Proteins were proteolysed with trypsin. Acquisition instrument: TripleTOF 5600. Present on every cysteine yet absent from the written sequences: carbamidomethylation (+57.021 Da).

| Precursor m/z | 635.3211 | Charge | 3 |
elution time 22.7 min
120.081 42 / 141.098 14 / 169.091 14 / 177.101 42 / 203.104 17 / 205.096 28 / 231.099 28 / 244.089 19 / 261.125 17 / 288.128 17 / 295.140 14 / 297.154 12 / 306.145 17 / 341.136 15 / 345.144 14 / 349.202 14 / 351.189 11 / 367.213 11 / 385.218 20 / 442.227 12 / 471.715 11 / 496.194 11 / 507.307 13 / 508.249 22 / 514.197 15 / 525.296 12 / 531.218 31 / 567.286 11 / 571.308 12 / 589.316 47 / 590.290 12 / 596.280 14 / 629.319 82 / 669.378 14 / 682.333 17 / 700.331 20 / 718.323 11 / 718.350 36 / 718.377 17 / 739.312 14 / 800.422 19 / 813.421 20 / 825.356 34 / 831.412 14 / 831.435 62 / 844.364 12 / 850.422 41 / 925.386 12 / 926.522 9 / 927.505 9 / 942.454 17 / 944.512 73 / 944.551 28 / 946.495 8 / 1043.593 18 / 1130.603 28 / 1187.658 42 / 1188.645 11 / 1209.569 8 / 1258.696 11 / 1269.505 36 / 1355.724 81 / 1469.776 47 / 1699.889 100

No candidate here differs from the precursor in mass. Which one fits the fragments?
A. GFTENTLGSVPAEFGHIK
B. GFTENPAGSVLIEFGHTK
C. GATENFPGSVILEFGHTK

GFTENPAGSVLIEFGHTK, candidate B. For the b and y ions, the match counts are 7 for A, 15 for B and 8 for C.

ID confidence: 99%
Peaks accounted for:
F immonium	120.081
a2	177.101
int. TE-CO	203.104
b2	205.096
int. TE	231.099
b3	306.145
y3-H2O	367.213
y3	385.218
b5-H2O	531.218
y5-H2O	571.308
y5	589.316
prec-H2O+++	629.319
y6-H2O	700.331
y6	718.350
y7-H2O	813.421
y7	831.435
y16++	850.422
y8-H2O	926.522
y8-NH3	927.505
y8	944.512
y9	1043.593
y10	1130.603
y11	1187.658
y12	1258.696
y13	1355.724
y14	1469.776
y16	1699.889